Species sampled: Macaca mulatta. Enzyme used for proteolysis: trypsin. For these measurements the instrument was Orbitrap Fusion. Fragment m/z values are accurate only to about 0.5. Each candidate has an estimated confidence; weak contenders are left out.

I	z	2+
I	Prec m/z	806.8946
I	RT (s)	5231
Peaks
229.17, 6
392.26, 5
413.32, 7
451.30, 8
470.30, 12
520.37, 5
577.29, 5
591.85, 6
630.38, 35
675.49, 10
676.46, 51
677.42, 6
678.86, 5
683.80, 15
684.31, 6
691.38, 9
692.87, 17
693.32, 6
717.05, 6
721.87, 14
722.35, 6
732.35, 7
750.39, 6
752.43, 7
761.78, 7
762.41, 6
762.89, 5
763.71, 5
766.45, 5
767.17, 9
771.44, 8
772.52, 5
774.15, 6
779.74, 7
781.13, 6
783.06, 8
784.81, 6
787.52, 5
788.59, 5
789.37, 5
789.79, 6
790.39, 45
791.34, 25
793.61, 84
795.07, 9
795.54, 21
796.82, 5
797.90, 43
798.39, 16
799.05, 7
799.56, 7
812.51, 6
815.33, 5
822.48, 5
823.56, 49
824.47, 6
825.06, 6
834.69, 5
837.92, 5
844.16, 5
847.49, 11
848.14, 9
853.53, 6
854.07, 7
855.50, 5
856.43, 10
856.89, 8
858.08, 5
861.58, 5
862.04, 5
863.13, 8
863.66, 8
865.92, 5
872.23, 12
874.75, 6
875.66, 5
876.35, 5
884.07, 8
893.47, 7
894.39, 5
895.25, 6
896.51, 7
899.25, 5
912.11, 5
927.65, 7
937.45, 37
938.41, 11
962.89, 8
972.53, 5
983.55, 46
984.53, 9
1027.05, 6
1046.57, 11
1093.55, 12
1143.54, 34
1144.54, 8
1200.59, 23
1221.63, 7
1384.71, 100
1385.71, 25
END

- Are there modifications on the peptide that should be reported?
  Yes, this peptide carries a TMTpro tag on the N-terminus, carbamidomethylation on C6 and carbamidomethylation on C7.

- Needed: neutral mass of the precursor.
  Multiplying (m/z − 1.00728) by 2 gives a neutral mass of 1611.775 Da.

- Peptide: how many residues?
  It has 12 residues.

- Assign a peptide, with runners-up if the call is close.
    (+304.21)-SQGVFC(+57.02)C(+57.02)GPSPL, 99%

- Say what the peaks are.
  {"229.17": "y2+", "392.26": "b1+", "413.32": "y4+", "470.30": "y5+", "520.37": "b2+", "577.29": "b3+", "630.38": "y6+", "676.46": "b4+", "677.42": "b4+ iso1", "790.39": "y7+", "791.34": "y7+ iso1", "795.54": "a5+", "797.90": "precursor-H2O++", "823.56": "b5+", "824.47": "b5+ iso1", "937.45": "y8+", "938.41": "y8+ iso1", "983.55": "b6+", "984.53": "b6+ iso1", "1093.55": "y10+", "1143.54": "b7+", "1144.54": "b7+ iso1", "1200.59": "b8+", "1221.63": "y11+", "1384.71": "b10+", "1385.71": "b10+ iso1"}

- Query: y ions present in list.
  y2, y4, y5, y6, y7, y8, y10 and y11.

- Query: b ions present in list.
  b1, b2, b3, b4, b5, b6, b7, b8 and b10.